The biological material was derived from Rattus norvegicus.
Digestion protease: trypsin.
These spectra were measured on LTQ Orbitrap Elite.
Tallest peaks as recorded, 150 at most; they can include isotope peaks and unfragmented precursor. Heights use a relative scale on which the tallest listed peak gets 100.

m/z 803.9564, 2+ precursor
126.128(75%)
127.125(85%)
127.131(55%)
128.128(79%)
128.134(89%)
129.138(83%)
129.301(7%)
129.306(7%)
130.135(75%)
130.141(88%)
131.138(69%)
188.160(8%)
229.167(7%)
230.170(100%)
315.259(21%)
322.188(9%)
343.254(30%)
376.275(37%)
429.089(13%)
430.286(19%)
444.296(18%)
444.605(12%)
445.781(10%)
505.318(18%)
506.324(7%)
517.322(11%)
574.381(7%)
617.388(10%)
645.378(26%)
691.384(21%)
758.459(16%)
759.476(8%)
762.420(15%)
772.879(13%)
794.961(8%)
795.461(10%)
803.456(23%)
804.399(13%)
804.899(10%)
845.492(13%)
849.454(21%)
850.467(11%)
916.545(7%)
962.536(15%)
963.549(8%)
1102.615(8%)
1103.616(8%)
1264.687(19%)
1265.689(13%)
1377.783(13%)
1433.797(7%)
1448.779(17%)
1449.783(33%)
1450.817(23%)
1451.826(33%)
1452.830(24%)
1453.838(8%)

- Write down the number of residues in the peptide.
  11 residues long.

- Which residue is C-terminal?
  Lysine, symbol K.

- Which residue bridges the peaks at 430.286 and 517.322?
  Subtraction gives 87.036, which matches the residue mass of serine (S) (87.032).

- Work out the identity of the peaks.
  376.275 y1+ | 505.318 y2+ | 691.384 y4+ | 762.420 y5+ | 849.454 y6+ | 962.536 y7+ | 343.254 b1+ | 430.286 b2+ | 517.322 b3+ | 645.378 b4+ | 758.459 b5+ | 845.492 b6+ | 315.259 a1+ | 230.170 whole tag | 126.128 reporter | 127.125 reporter | 127.131 reporter | 128.128 reporter | 128.134 reporter | 129.138 reporter | 130.135 reporter | 130.141 reporter | 131.138 reporter | 506.324 y2+ isotope

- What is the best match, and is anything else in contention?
  (+229.16)-LSSQLSAGEEK(+229.16) (confident, 99%)

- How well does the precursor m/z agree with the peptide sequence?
  Calc. m/z 803.9562, error +0.2 ppm.